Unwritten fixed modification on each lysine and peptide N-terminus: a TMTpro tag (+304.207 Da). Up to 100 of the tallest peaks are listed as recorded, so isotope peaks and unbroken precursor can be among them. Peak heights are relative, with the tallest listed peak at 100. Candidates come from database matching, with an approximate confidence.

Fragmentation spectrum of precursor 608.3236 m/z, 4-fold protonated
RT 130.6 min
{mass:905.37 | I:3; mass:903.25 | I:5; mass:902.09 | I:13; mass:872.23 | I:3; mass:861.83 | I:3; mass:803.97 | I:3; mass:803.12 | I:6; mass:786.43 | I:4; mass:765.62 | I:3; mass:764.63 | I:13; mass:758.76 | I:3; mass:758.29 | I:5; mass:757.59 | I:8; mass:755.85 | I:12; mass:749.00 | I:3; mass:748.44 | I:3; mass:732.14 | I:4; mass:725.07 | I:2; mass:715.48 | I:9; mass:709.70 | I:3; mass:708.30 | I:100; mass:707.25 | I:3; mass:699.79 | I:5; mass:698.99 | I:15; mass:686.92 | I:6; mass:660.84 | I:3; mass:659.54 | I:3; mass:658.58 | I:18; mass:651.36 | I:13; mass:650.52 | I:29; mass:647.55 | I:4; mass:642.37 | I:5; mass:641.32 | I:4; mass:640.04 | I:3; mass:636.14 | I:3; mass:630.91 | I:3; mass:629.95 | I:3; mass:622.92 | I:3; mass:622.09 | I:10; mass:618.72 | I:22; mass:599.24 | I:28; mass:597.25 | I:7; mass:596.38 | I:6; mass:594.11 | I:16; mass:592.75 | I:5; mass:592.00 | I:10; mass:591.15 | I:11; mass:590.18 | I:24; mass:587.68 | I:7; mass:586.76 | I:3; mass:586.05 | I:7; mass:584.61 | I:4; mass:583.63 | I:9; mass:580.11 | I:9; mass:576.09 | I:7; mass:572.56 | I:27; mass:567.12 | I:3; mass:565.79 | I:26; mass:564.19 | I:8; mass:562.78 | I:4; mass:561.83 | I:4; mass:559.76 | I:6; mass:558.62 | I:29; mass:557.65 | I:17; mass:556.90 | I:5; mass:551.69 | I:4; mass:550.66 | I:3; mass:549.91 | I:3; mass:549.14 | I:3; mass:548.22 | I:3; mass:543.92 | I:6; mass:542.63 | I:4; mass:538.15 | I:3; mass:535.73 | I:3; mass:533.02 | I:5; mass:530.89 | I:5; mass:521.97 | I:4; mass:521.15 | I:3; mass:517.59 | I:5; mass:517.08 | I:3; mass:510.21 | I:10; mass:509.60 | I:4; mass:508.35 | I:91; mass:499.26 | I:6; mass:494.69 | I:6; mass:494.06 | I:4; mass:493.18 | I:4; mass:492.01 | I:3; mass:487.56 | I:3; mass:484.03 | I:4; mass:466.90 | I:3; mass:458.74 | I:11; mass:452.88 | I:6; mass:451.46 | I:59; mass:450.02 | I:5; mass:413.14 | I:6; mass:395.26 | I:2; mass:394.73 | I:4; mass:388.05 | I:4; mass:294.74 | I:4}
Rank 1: TSFDM[Oxidation]IDGEVVQTVHK - 99%
PTMs: oxidation on M5
Elemental formula: C94[13C]14H174N22[15N]4O34S
Mass error: -4.3 ppm
Measured neutral mass: 2429.265 Da
Assigned peaks: y1 = 451.46; y6(2+) or b6(2+) = 508.35; b10(2+) or y10(2+) = 708.30

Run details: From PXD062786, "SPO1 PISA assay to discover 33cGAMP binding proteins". Derived from Bacillus phage SPO1. Sample details: material: phage-infected cell lysate; extract: soluble protein after heat treatment (PISA); multiplexed conditions: buffer control, 3′3′-cGAMP 200 µM, 3′3′-cGG 200 µM; heat gradient 48–58 °C. Enzyme used for proteolysis: trypsin. MS instrument: Orbitrap Eclipse | fragmentation: CID. Fragment masses are of low resolution, good to about 0.5 m/z.